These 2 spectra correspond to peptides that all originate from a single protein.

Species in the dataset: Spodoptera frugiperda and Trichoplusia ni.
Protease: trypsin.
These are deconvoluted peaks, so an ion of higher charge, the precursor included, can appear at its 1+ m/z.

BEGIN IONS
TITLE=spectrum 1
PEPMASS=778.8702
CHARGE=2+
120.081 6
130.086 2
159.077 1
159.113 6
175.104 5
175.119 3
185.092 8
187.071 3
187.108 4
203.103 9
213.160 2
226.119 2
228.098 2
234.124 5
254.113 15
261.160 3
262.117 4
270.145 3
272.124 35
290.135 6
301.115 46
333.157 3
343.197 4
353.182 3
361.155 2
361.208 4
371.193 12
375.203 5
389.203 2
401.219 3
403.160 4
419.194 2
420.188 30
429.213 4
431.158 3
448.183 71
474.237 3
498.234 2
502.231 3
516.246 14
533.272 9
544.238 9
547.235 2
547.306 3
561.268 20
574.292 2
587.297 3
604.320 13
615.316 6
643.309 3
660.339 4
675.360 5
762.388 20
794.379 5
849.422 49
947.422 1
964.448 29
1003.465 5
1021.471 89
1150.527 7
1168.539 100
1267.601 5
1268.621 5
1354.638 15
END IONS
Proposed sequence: TTSVFGN[Deamidated]SSAGPQFR - firm
Fragment assignments: {"1168.539": "y11", "1021.471": "y10", "849.422": "y8", "272.124": "b3-H2O", "964.448": "y9", "762.388": "y7", "1354.638": "y13", "604.320": "y5", "371.193": "b4-H2O", "203.103": "b2", "185.092": "b2-H2O", "1150.527": "y11-H2O", "159.113": "internal SV-CO", "290.135": "b3", "120.081": "imm F", "1267.601": "y12", "675.360": "y6", "1003.465": "y10-H2O", "361.208": "a4", "187.108": "internal SV", "175.119": "y1", "587.297": "y5-NH3", "502.231": "y10-H2O++", "419.194": "internal VFGN[Deamidated]", "226.119": "internal PQ", "389.203": "b4", "159.077": "internal SA", "947.422": "y9-NH3"}

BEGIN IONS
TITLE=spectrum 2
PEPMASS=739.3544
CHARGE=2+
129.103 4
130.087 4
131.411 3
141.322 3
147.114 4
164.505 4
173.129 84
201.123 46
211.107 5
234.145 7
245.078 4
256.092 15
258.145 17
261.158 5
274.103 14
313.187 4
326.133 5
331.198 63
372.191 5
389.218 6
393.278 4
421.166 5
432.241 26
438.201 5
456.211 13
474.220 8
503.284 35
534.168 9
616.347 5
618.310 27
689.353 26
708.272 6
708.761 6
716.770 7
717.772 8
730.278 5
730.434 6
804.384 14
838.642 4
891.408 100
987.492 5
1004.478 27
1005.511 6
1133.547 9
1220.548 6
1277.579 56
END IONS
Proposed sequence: SLGSEISDAN[Deamidated]ATPSK - firm
Fragment assignments: {"891.408": "y9", "173.129": "a2", "331.198": "y3", "1277.579": "y13", "201.123": "b2", "503.284": "y5", "618.310": "y6", "1004.478": "y10", "689.353": "y7", "432.241": "y4", "258.145": "b3", "256.092": "internal GSE-H2O", "804.384": "y8", "274.103": "internal GSE", "456.211": "b5-H2O", "1133.547": "y11", "474.220": "b5", "234.145": "y2", "1220.548": "y12", "129.103": "y1-H2O", "313.187": "y3-H2O", "130.087": "y1-NH3", "147.114": "y1"}

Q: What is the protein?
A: E3 SUMO-protein ligase RanBP2-like (LOC113492734, A0A7E5VD10, Trichoplusia ni).